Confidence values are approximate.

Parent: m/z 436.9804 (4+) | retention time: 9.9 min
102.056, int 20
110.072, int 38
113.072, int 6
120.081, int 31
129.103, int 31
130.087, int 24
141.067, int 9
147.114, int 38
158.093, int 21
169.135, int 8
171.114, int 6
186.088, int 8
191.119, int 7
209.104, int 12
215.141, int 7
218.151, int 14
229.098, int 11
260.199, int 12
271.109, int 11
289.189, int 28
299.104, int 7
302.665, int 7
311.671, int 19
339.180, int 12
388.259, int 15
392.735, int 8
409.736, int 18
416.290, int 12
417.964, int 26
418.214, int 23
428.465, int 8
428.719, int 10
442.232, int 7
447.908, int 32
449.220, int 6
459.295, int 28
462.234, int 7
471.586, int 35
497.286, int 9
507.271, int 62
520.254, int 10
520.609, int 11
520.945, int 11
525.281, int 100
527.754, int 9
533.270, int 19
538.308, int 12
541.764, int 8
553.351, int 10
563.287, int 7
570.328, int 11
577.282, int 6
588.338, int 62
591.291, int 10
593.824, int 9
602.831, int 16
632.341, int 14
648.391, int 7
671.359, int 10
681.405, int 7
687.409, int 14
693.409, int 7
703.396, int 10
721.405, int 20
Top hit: NAFAHESGIHQHGVLK
Reliability: very high, 99%
Could also be: n/a
Mods: none | Elemental formula: C77H117N25O22 | Intensity explained: 37% | Residues the ladder does not order: N1-A2, S7-I9, G13-V14
Peak identities: y1 at 147.114, immonium H at 110.072, y13+++ at 471.586, y12+++ at 447.908, immonium F at 120.081, y1-H2O at 129.103, y1-NH3 at 130.087, a2 at 158.093, immonium E at 102.056, y7++ at 409.736, y11++ at 602.831, y2 at 260.199, y4 at 416.290, y10++ at 538.308, y14+++ iso1 at 520.945, y14+++ at 520.609, y5 at 553.351, y12++ at 671.359, y11-H2O++ at 593.824, b2 at 186.088, y6 at 681.405
Probably co-isolated: EARPAPVEAVAAK [z=3] - y2 at 218.151, y3 at 289.189, y4 at 388.259, y5 at 459.295, b5 at 525.281, y6 at 588.338, y7 at 687.409, b7 at 721.405

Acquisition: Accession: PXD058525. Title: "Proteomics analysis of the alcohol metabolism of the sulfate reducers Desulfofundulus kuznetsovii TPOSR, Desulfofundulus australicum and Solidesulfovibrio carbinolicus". Sample details: material: cells; genotype: wild type; treatment: electron donor: ethanol; dose: 20 mM; medium: sulfate basal medium with cobalt and vitamin B12; time: mid-exponential phase. The digestion used trypsin. Tandem mass spectra were obtained on Orbitrap Exploris 480 by means of HCD fragmentation.